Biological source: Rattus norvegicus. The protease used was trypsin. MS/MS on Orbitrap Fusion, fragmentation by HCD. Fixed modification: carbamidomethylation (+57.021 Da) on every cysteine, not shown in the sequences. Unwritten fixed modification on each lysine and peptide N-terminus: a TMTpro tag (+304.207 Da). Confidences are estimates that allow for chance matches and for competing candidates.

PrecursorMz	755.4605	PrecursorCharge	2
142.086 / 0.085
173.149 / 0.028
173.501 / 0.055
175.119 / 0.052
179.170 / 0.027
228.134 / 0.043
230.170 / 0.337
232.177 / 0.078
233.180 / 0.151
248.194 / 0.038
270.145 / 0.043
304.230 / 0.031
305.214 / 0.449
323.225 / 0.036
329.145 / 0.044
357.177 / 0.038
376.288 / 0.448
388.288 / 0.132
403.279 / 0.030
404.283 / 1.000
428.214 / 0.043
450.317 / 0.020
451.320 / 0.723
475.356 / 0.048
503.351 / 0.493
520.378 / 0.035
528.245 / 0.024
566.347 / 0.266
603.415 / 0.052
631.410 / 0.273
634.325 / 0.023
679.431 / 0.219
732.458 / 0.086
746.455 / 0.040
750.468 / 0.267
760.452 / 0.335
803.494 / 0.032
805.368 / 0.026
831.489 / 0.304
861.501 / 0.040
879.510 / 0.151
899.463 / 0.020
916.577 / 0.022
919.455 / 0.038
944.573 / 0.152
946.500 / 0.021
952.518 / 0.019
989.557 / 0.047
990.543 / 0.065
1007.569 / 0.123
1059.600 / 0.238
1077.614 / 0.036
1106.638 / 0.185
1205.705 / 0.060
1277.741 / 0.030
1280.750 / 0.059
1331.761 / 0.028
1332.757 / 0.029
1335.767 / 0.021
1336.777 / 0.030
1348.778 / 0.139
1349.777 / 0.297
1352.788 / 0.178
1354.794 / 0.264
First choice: VVQEALDK
Assignment confidence: high
Modified residues: only the fixed ones; Formula: C55[13C]14H118N12[15N]4O20; Mass error: +0.3 ppm; Bond coverage: 7 of 7; Precursor neutral mass: 1508.906 Da; Stretches of unproven order: none
Interpreted peaks:
mz,ion
404.28,b_1
451.32,y_1
503.35,b_2
305.21,intact tag
376.29,a_1
760.45,b_4
831.49,b_5
631.41,b_3
750.47,y_4
566.35,y_2
1059.60,b_7
679.43,y_3
1106.64,y_7
944.57,b_6
879.51,y_5
1007.57,y_6
732.46,y_4-H2O
990.54,y_6-NH3
603.42,a_3
475.36,a_2
989.56,y_6-H2O
329.15,int QEA
428.21,int VQEA
228.13,int VQ
746.46,prec-H2O^2
861.50,y_5-H2O
357.18,int VQE
803.49,a_5
916.58,a_6